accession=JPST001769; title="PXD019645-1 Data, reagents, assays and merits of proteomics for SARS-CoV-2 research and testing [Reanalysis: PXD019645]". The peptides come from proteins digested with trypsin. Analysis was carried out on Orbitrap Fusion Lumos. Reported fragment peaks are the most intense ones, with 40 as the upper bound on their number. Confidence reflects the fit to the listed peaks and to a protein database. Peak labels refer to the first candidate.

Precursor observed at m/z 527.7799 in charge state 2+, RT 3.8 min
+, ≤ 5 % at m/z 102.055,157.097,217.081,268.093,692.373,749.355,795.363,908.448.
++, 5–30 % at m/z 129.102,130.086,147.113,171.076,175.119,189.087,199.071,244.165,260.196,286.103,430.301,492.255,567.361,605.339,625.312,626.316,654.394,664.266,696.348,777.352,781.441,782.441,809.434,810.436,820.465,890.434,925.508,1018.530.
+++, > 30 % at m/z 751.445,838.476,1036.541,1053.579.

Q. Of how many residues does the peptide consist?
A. 10 amino acid residues.

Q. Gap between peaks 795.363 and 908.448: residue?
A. Gap: 113.085 | Match: leucine or isoleucine (L/I) | Residue mass: 113.084

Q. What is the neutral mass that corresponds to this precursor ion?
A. The expression (m/z − 1.00728) × 2 evaluates to 1053.545 Da.

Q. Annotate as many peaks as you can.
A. 102.055 a1, 129.102 y1-H2O, 130.086 y1-NH3, 147.113 y1, 189.087 a2, 199.071 b2-H2O, 217.081 b2, 260.196 y2, 286.103 b3-H2O, 430.301 y4, 492.255 PSHGL internal, 567.361 y5, 605.339 PSHGLL internal, 654.394 y6, 664.266 b7-H2O, 751.445 y7, 777.352 b8-H2O, 795.363 b8, 820.465 y8-H2O, 838.476 y8, 890.434 b9-H2O, 908.448 b9, 925.508 y9

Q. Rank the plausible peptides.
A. ESSPSHGLLK (confident, 99%)

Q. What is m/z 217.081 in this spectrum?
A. That's b2 at m/z 217.081, in other words the first 2 residues (ES), charge 1+.

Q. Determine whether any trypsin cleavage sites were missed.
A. No missed cleavages.

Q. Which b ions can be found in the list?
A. b2, b8 and b9.